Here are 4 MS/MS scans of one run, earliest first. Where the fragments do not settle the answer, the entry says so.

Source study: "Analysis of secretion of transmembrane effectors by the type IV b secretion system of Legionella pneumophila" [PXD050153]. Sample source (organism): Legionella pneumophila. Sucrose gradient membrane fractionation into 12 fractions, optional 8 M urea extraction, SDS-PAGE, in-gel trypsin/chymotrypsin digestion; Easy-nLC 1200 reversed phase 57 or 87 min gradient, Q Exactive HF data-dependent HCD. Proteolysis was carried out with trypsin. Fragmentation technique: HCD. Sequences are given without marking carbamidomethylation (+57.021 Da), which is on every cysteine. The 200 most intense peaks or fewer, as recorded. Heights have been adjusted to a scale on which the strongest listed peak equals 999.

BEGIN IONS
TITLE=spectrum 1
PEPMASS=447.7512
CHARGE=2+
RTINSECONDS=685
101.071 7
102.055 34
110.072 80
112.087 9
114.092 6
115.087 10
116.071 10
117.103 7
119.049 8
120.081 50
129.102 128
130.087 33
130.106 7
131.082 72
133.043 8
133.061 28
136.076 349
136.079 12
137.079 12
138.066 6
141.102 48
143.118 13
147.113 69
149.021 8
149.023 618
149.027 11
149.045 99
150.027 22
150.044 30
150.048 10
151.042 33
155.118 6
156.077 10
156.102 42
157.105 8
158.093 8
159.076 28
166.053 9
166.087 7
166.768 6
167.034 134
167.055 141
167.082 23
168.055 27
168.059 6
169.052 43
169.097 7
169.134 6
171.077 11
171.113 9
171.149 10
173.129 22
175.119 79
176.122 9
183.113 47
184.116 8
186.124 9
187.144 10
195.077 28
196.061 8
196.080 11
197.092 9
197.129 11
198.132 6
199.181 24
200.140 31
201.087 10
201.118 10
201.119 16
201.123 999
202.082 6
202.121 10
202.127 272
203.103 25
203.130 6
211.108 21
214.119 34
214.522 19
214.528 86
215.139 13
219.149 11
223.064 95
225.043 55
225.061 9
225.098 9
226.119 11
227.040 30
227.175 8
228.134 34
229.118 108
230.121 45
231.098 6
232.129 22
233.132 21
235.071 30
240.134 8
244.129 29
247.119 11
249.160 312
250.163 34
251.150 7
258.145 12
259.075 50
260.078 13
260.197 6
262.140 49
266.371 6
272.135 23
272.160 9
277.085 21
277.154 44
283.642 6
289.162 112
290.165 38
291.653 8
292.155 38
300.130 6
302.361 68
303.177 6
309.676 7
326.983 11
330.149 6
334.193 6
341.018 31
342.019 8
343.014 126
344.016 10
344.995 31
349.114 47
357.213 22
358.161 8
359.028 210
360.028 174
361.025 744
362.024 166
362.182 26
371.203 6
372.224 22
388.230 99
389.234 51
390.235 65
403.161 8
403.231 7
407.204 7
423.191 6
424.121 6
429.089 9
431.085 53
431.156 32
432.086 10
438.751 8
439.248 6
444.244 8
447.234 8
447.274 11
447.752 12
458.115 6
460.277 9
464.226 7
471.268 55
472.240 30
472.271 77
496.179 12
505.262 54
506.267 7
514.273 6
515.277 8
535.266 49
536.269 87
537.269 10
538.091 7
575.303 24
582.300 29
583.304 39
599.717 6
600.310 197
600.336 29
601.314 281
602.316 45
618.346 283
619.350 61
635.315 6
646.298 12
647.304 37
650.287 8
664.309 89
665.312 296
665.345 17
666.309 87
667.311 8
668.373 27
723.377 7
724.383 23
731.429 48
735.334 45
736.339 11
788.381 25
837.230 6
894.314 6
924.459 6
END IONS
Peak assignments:
y1 +K: 147.113
y2 +D: 262.140
y5 +IDK: 618.346
y5²⁺: 309.676
y6 +I: 731.429
b2 +YI: 277.154
b3 +I: 390.235
b4 +D: 505.262
y1-H2O: 129.102
y1-NH3: 130.087
y2-H2O: 244.129
y5-H2O: 600.336
y5-NH3: 601.314
y6-H2O²⁺: 357.213
b3-H2O: 372.224
a2: 249.160
p²⁺: 447.752
internal IDKD: 472.240
Y immonium: 136.076
y1-H2O iso1: 130.106
Y immonium iso1: 137.079
a2 iso1: 250.163
b4 iso1: 506.267
y5-NH3 iso1: 602.316
y5 iso1: 619.350
Peptide: YIIDKDK
Confidence: 0.90
Formula: C41H67N9O13
Stretches of unproven order: none

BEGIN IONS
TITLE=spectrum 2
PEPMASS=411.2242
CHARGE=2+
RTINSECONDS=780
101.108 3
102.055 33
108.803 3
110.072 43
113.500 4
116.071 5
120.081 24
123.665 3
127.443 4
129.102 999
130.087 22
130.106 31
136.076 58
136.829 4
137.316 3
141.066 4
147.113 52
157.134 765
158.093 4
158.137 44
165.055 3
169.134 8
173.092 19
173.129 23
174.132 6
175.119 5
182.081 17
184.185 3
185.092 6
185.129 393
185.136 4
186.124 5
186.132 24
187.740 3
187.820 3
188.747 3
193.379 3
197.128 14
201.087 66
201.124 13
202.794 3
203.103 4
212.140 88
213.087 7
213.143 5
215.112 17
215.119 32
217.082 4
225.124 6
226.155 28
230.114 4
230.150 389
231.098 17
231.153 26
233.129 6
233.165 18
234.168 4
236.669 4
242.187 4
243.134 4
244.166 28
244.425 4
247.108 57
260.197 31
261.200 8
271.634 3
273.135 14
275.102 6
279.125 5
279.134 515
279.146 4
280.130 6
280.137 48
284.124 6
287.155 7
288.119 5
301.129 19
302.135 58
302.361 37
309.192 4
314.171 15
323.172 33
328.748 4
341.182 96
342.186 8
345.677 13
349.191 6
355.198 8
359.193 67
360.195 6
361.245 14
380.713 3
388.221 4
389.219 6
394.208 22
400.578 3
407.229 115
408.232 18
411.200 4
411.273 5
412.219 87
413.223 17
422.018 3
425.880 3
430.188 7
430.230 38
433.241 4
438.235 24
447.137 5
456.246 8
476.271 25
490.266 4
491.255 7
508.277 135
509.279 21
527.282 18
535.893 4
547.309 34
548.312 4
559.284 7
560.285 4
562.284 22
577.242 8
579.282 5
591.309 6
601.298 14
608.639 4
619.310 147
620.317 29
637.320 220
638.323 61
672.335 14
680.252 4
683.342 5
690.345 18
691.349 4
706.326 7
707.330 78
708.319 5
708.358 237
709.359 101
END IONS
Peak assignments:
y1 +K: 147.113
y4 +IM[Oxidation]T: 508.277
y5 +E: 637.320
y6 +A: 708.358
b2 +LA: 185.129
b3 +E: 314.171
y1-H2O: 129.102
y1-NH3: 130.087
y2-H2O: 230.150
y4-H2O: 490.266
y4-NH3: 491.255
y5-H2O: 619.310
y6-H2O: 690.345
y6-H2O²⁺: 345.677
a2: 157.134
internal AE-CO: 173.092
internal AE: 201.087
internal EI-H2O: 225.124
internal EI: 243.134
K immonium: 101.108
E immonium: 102.055
y1-H2O iso1: 130.106
a2 iso1: 158.137
b2 iso1: 186.132
y2-H2O iso1: 231.153
y4 iso1: 509.279
y5-H2O iso1: 620.317
y5 iso1: 638.323
y6-H2O iso1: 691.349
y6 iso1: 709.359
Peptide: LAEIM[Oxidation]TK
Confidence: 0.50

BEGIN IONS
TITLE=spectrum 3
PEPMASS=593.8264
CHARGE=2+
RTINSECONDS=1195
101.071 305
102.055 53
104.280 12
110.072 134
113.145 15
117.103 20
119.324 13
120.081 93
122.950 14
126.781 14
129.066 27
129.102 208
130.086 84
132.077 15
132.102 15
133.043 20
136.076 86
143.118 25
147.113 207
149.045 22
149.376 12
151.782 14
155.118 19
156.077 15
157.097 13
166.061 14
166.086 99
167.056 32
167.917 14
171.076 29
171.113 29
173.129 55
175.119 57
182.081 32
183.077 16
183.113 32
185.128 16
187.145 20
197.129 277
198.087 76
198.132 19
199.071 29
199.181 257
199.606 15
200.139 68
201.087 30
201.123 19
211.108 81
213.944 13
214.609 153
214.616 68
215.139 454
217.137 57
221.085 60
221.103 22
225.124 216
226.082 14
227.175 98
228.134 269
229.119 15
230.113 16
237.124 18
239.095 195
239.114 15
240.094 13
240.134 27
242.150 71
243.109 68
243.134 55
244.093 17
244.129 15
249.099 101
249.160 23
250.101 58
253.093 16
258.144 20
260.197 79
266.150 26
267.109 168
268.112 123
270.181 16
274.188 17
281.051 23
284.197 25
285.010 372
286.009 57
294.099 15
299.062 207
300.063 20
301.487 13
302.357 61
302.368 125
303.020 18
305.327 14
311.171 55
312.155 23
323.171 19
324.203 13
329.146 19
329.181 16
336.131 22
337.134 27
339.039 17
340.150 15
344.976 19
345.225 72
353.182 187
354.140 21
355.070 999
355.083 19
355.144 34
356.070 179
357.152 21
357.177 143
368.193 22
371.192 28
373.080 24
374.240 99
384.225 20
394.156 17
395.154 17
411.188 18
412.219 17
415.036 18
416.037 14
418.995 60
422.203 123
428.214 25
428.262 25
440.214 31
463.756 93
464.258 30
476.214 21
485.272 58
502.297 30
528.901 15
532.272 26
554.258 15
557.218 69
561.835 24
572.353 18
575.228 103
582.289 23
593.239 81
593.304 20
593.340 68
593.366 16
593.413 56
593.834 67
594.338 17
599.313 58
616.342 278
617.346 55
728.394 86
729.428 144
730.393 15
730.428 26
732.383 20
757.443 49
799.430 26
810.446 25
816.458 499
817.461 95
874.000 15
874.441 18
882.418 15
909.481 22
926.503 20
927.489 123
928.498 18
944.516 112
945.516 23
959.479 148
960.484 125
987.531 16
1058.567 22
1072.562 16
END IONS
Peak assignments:
y1 +K: 147.113
y2 +L: 260.197
y3 +N: 374.240
y4 +Q: 502.297
y5 +N: 616.342
y6 +L: 729.428
y7 +S: 816.458
y8 +Q: 944.516
b2 +EL: 243.134
b3 +Q: 371.192
y1-H2O: 129.102
y1-NH3: 130.086
y4-NH3: 485.272
y5-NH3: 599.313
y7-NH3: 799.430
y8-H2O: 926.503
y8-NH3: 927.489
y8-H2O²⁺: 463.756
b2-H2O: 225.124
b3-H2O: 353.182
b4-H2O: 440.214
a1: 102.055
a2: 215.139
internal LQS-H2O: 311.171
internal LQS: 329.181
internal NQN: 357.152
Q immonium: 101.071
y8-H2O²⁺ iso1: 464.258
y5 iso1: 617.346
y6 iso1: 730.428
y7 iso1: 817.461
y8-NH3 iso1: 928.498
y8 iso1: 945.516
Peptide: ELQSLNQNLK
Confidence: 0.99
Formula: C50H87N15O18
Stretches of unproven order: E1-L2

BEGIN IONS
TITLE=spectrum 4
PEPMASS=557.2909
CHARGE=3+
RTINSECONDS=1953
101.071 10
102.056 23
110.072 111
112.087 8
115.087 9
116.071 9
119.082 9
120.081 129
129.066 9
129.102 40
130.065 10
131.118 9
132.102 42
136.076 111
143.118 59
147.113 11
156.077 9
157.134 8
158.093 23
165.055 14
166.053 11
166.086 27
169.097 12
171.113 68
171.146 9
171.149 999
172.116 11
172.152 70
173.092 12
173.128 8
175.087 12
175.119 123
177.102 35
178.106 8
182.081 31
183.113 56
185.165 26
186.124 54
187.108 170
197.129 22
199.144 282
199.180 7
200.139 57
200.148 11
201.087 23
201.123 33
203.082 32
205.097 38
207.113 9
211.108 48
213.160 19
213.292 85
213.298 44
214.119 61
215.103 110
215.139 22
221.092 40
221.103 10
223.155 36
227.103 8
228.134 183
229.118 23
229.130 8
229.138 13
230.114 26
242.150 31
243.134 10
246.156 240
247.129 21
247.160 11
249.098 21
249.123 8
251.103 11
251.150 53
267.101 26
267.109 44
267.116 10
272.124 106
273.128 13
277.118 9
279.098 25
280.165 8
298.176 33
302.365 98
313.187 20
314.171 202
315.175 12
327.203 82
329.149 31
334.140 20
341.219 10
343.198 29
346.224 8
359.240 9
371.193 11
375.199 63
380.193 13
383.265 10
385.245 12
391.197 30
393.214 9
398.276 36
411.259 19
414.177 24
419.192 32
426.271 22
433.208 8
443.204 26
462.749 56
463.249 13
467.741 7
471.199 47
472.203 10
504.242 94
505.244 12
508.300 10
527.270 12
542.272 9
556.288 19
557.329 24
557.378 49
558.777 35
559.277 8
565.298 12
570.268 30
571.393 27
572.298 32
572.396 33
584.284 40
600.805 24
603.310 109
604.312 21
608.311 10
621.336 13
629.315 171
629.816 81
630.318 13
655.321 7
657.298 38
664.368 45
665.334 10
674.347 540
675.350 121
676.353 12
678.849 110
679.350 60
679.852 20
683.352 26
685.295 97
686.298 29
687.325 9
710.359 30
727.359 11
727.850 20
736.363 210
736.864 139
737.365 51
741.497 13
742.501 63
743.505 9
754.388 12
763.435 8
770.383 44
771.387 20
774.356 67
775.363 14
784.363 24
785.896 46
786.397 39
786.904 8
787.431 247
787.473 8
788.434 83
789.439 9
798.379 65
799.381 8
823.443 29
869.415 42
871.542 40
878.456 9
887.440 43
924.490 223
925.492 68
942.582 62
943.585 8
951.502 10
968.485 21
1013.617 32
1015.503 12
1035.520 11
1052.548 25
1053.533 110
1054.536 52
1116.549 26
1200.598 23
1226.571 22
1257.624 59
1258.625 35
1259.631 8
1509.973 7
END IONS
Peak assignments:
y1 +R: 175.119
y4 +HIM[Oxidation]: 572.298
y5 +D: 687.325
y6 +S: 774.356
y7 +L: 887.440
y8 +Q: 1015.503
y9 +T: 1116.549
y10²⁺ +V: 608.311
y11²⁺ +N: 665.334
b2 +LN: 228.134
b3 +L: 341.219
y1-NH3: 158.093
y4-CH4SO: 508.300
y6-CH4SO: 710.359
y7-CH4SO: 823.443
y8-CH4SO: 951.502
y9-CH4SO: 1052.548
y13-NH3²⁺: 770.383
b2-NH3: 211.108
a2: 200.139
Q immonium: 101.071
H immonium: 110.072
R-NH3 immonium: 112.087
b2 iso1: 229.138
y6 iso1: 775.363
Peptide: LNLNVTQLSDHIM[Oxidation]R
Confidence: 0.60